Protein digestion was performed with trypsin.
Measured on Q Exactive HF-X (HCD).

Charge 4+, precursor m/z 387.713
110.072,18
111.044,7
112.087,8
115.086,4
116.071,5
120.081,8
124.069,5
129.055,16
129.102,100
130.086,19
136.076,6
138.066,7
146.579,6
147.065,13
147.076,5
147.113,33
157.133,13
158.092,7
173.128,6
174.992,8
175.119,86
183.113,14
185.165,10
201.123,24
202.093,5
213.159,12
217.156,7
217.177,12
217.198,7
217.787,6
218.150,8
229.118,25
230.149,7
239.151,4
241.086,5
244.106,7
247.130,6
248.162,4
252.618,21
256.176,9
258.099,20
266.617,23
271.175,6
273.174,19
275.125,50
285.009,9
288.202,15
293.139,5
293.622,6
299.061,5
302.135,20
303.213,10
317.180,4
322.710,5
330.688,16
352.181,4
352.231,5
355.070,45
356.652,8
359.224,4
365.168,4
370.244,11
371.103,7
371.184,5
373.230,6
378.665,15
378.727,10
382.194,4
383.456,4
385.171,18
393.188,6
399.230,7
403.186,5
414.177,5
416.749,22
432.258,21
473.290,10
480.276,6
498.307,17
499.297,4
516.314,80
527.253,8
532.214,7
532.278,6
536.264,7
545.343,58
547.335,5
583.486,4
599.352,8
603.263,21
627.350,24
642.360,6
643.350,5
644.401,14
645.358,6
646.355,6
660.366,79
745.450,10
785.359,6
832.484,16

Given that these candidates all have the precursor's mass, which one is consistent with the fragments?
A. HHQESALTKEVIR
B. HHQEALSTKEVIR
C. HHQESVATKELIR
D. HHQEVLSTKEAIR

The answer is B. b and y ions that find a matching peak: 12 for A, 17 for B, 7 for C and 7 for D.

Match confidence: high
Fragment assignments:
175.119  y1
516.314  y4
275.125  b2
266.617  b4 2+
416.749  y7 2+
603.263  b5
302.135  b5 2+
258.099  b4-NH3 2+
110.072  imm(H)
385.171  b3-H2O
498.307  y4-H2O
832.484  y7
288.202  y2
644.401  y5
370.244  y3-NH3
745.450  y6
473.290  y8 2+
112.087  imm(R-NH3)
158.092  y1-NH3
138.066  b2 2+
373.230  y6 2+
293.622  b5-NH3 2+
785.359  b7-H2O
271.175  y2-NH3
247.130  a2
393.188  b7-H2O 2+
403.186  b3
202.093  b3 2+
322.710  y5 2+
383.456  prec-NH3 4+
317.180  int. STK